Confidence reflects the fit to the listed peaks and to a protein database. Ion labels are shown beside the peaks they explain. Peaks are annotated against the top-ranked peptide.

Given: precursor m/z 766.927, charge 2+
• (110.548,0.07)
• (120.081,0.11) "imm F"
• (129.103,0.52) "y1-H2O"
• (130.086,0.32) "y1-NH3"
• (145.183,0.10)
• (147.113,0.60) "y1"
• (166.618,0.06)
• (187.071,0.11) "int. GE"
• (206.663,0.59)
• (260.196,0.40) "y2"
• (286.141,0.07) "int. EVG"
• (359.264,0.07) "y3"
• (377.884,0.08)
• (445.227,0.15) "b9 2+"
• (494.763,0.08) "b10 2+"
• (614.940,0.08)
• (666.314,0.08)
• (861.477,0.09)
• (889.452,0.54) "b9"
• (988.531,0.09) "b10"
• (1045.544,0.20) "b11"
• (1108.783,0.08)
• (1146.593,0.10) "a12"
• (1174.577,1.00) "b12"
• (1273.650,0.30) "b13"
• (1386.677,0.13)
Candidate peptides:
1. RGTIAGGFEVGEVIK [0.90]
Modifications: none
Chemical formula: C68H113N19O21
Calculated mass: 1531.8358 Da
Matched intensity: 77%
Backbone bonds with an ion: 6 of 14
Observed mass: 1531.839 Da
Stretches of unproven order: R1-E9

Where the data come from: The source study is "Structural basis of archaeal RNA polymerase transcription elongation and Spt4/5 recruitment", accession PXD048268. Biological source: Pyrococcus furiosus. Structure-function study of archaeal RNA polymerase and Spt4/5 in Pyrococcus furiosus. Affinity purification-mass spectrometry compared His-tagged RNA polymerase (rpoD-tagged strain) pulldowns with a His-tag-only control strain to identify interacting proteins, four replicates each. The sample: material: His-tag affinity eluate from cell lysate; genotype: His-tagged rpoD (RNA polymerase subunit D); treatment: pulldown bait: His-tagged RNA polymerase; time: 12 hours growth; medium: half-strength SME with yeast extract, peptone, pyruvate; setting: 95 °C, anaerobic. The protein sample was treated with trypsin for digestion. Measured on Q Exactive HF.